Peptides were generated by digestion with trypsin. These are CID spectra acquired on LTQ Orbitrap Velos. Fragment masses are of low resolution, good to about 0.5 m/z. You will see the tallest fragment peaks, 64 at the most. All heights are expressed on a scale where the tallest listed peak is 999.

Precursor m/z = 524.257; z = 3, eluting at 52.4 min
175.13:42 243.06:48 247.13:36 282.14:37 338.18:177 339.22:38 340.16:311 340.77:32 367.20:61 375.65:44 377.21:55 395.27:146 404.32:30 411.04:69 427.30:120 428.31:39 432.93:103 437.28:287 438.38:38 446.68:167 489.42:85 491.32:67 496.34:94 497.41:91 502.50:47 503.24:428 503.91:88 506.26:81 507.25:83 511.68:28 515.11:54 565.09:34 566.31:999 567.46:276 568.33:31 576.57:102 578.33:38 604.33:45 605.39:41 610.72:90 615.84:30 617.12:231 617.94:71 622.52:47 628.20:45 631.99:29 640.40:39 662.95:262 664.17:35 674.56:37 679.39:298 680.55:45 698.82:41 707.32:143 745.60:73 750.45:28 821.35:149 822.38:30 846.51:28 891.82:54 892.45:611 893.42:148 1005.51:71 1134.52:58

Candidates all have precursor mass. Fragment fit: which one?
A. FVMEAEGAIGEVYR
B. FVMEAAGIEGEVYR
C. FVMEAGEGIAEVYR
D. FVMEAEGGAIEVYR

D
How many b and y ions does each candidate match? 14 for A, 12 for B, 15 for C and 20 for D.

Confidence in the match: 99%
Annotation: 175.13 -> y1 | 338.18 -> y2 | 437.28 -> y3 | 566.31 -> y4 | 679.39 -> y5 | 340.16 -> y5^2 | 750.45 -> y6 | 404.32 -> y7^2 | 432.93 -> y8^2 | 662.95 -> y12^2 | 247.13 -> b2 | 507.25 -> b4 | 578.33 -> b5 | 707.32 -> b6 | 821.35 -> b8 | 892.45 -> b9 | 446.68 -> b9^2 | 1005.51 -> b10 | 503.24 -> b10^2 | 1134.52 -> b11 | 617.12 -> b12^2 | 698.82 -> b13^2 | 395.27 -> y7-18^2 | 846.51 -> y8-18 | 438.38 -> y3 13C | 567.46 -> y4 13C | 680.55 -> y5 13C | 822.38 -> b8 13C | 893.42 -> b9 13C